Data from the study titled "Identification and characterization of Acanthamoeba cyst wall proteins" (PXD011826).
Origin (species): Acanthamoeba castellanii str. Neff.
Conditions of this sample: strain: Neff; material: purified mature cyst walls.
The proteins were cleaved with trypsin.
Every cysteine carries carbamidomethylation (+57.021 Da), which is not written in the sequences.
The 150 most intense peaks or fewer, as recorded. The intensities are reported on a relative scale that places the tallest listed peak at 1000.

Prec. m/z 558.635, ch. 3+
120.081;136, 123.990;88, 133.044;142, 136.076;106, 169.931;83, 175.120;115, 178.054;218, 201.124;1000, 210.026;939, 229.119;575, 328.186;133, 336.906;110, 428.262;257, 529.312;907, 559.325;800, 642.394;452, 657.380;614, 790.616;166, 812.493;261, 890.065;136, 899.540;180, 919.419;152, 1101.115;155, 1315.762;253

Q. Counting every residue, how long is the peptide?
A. A total of 16 residues.

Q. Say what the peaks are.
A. y1+ 175.120, y4+ 428.262, y5+ 529.312, y6+ 642.394, y8+ 812.493, y9+ 899.540, b2+ 229.119, b3+ 328.186, b9+ 919.419, a2+ 201.124, Imm-C(cam) 133.044

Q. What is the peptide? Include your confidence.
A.
- DLVSSLCSGLLTVGPR [0.99]

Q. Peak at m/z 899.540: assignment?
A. m/z 899.540 is identified as y9+, representing the last 9 residues (SGLLTVGPR), charge 1+.

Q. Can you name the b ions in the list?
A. b2, b3 and b9.